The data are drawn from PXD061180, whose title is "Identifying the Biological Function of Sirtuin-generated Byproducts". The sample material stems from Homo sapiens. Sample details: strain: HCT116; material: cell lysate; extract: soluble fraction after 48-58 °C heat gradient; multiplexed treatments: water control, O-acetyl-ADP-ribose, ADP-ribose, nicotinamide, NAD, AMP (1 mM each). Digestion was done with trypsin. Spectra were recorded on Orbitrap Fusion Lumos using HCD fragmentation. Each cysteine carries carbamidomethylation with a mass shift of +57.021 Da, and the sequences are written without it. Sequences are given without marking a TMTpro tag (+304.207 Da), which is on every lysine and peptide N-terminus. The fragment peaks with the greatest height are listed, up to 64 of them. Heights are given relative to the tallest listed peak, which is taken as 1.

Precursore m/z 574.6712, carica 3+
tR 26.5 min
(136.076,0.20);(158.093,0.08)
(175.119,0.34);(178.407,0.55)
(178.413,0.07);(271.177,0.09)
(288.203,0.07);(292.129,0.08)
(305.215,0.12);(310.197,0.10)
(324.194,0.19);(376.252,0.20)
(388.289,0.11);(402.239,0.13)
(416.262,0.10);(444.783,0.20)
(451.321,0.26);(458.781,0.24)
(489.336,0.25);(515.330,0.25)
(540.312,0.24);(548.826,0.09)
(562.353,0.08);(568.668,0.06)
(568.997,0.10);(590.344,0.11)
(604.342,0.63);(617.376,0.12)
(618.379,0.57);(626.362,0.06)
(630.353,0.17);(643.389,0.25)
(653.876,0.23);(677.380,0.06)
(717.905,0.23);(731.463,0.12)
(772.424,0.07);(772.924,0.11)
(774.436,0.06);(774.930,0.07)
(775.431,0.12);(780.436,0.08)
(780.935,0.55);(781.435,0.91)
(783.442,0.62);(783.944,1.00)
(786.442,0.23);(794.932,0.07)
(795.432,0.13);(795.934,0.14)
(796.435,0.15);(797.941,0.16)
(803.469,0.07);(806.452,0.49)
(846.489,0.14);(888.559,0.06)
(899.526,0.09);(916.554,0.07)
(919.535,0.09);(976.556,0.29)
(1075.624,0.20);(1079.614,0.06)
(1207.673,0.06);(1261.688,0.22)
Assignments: 136.076 -> immonium Y | 158.093 -> y(1)-NH3 | 175.119 -> y(1) | 271.177 -> y(2)-NH3 | 288.203 -> y(2) | 292.129 -> int YQ | 305.215 -> whole tag | 324.194 -> b(3)++ | 402.239 -> b(5)++ | 416.262 -> y(3) | 458.781 -> b(6)++ | 515.330 -> y(4) | 540.312 -> b(7)++ | 568.668 -> precursor-H2O+++ | 568.997 -> precursor-NH3+++ | 604.342 -> b(8)++ | 626.362 -> y(5)-NH3 | 630.353 -> b(3)-NH3 | 643.389 -> y(5) | 653.876 -> b(9)++ | 717.905 -> b(10)++ | 786.442 -> b(5)-NH3 | 803.469 -> b(5) | 806.452 -> y(6) | 888.559 -> a(6) | 899.526 -> b(6)-NH3 | 916.554 -> b(6) | 919.535 -> y(7) | 976.556 -> y(8) | 1075.624 -> y(9) | 1079.614 -> b(7) | 1207.673 -> b(8) | 1261.688 -> y(11)
Top candidate: RGEVGIYQVQLR
Confidence: 0.99
Mods: only the fixed ones
Monoisotopic mass: 1720.9909 Da
Error: +0.5 ppm
Intensity explained: 44%
Precursor neutral mass: 1720.992 Da
Order not fixed by the main ion series: G2-E3